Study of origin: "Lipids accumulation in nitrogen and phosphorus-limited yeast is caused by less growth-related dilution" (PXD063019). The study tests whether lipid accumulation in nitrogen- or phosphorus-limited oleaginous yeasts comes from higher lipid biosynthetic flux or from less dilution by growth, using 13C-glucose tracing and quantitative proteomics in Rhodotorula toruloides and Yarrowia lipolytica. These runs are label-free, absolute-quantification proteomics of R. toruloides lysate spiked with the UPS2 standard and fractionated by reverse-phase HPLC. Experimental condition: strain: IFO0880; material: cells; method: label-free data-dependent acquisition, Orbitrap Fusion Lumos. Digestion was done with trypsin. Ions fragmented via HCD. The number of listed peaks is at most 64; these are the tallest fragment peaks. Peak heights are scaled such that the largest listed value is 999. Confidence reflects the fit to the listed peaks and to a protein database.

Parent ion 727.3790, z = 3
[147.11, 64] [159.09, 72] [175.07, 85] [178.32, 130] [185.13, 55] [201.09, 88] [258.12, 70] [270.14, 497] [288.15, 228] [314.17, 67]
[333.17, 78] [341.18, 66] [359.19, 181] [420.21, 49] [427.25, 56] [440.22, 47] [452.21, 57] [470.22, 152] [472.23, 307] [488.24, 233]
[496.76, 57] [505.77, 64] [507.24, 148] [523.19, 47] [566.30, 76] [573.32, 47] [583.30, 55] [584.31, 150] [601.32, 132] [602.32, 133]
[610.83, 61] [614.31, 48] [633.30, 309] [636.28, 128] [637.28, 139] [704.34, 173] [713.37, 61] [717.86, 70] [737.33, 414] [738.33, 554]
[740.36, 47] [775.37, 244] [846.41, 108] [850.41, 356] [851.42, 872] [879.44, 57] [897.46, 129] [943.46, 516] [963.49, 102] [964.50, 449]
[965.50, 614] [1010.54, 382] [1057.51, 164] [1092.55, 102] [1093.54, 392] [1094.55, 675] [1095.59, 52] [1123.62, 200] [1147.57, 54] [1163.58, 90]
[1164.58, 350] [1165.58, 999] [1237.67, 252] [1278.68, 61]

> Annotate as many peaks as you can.
147.11 y1, 159.09 imm. W, 258.12 b2, 440.22 b8-H2O^2, 472.23 y10^2, 496.76 b9-H2O^2, 505.77 b9^2, 633.30 y6, 704.34 y7, 713.37 b6, 775.37 y8, 846.41 y9, 879.44 b8-H2O, 897.46 b8, 943.46 y10, 1010.54 b9, 1057.51 y11, 1123.62 b10, 1237.67 b11

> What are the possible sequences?
1. WAIARDPSIINPAAAPMSNGK [99%]

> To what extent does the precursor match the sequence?
The calculated m/z is 727.3809, so the error is -2.6 ppm.

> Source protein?
ATP citrate synthase (Rt10032_c10g4086, A0A511KI61, Rhodotorula toruloides), residues 270 to 290; the same sequence is also encoded elsewhere (other genes: 3).

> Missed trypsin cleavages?
Number missed: 1, directly after R5.